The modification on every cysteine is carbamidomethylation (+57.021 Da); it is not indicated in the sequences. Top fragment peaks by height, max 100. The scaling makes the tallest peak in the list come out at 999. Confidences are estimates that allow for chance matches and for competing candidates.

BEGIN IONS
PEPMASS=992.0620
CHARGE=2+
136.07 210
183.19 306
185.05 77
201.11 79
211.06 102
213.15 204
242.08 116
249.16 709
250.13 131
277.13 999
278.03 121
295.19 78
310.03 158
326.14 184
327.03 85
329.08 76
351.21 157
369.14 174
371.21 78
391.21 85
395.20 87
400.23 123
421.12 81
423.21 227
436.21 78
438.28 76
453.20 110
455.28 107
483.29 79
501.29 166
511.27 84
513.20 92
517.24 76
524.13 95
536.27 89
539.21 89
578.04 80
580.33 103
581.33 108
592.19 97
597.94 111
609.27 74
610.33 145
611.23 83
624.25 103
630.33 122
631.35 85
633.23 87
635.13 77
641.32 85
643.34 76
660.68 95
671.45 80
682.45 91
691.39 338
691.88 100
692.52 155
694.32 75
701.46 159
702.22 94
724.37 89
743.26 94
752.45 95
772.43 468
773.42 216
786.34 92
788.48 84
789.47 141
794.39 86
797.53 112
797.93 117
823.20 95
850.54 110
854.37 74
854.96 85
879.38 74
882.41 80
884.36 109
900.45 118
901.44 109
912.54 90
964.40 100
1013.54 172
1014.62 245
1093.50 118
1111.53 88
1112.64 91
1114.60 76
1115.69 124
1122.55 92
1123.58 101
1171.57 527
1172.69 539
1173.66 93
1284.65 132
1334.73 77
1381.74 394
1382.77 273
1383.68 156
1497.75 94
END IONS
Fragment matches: 501.29 -> y4 | 630.33 -> y5 +E | 701.46 -> y6 +A | 772.43 -> y7 +A | 900.45 -> y8 +Q | 1013.54 -> y9 +L | 1114.60 -> y10 +T | 1171.57 -> y11 +G | 1284.65 -> y12 +I | 643.34 -> y12^2+ | 1381.74 -> y13 +P | 691.39 -> y13^2+ | 797.53 -> y15^2+ +PD | 277.13 -> b2 +YL | 483.29 -> y4-H2O | 882.41 -> y8-H2O | 794.39 -> b7-H2O | 249.16 -> a2 | 671.45 -> a6 | 773.42 -> y7 iso1 | 1382.77 -> y13 iso1
Shortlist:
- YLLPDPIGTLQAAEQLIK (prob. 99%)
Modified residues: none; Elemental formula: C92H151N21O27; Precursor error: +0.3 ppm; Bond coverage: 12 of 17; Source protein: Thiazole synthase (thiG, Q112X4); Protein's organism: Trichodesmium erythraeum; Measured neutral mass: 1982.109 Da

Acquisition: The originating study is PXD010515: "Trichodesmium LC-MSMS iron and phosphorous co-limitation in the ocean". Derived from Trichodesmium erythraeum IMS101. Enzyme used for proteolysis: trypsin. Spectra from Orbitrap Fusion. Fragment tolerance: 0.5 m/z.